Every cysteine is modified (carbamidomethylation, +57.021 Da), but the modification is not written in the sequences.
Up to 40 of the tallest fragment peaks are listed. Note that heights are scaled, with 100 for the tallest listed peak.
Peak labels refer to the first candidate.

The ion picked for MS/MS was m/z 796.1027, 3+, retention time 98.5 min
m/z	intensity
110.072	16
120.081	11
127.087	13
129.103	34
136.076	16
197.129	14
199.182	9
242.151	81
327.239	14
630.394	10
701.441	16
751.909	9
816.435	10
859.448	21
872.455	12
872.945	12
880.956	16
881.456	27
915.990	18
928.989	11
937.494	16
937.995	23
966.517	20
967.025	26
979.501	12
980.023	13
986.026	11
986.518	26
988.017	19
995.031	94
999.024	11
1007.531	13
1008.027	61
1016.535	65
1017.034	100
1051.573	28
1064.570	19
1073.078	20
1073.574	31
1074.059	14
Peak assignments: {"630.394": "y5", "701.441": "y6 +A", "751.909": "y12 2+", "816.435": "y13 2+ +E", "880.956": "y14 2+ +E", "937.494": "y15 2+ +L", "988.017": "y16 2+ +T", "1016.535": "y17 2+ +G", "1073.078": "y18 2+ +L", "242.151": "b3 +AGL", "872.455": "y14-NH3 2+", "928.989": "y15-NH3 2+", "979.501": "y16-NH3 2+", "1007.531": "y17-H2O 2+", "1008.027": "y17-NH3 2+", "1064.570": "y18-NH3 2+", "881.456": "y14 2+ 13C", "937.995": "y15 2+ 13C", "1017.034": "y17 2+ 13C", "1073.574": "y18 2+ 13C"}
Candidate sequences: {"AGLLGTLEEMRDDK(+43.01)LAQLITR": "35%"}

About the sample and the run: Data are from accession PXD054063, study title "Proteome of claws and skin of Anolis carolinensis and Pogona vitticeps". The study's record names Anolis carolinensis and Pogona vitticeps. Sample details: material: back skin. Proteolysis was carried out with trypsin. Instrument and fragmentation method: Orbitrap Exploris 480, HCD.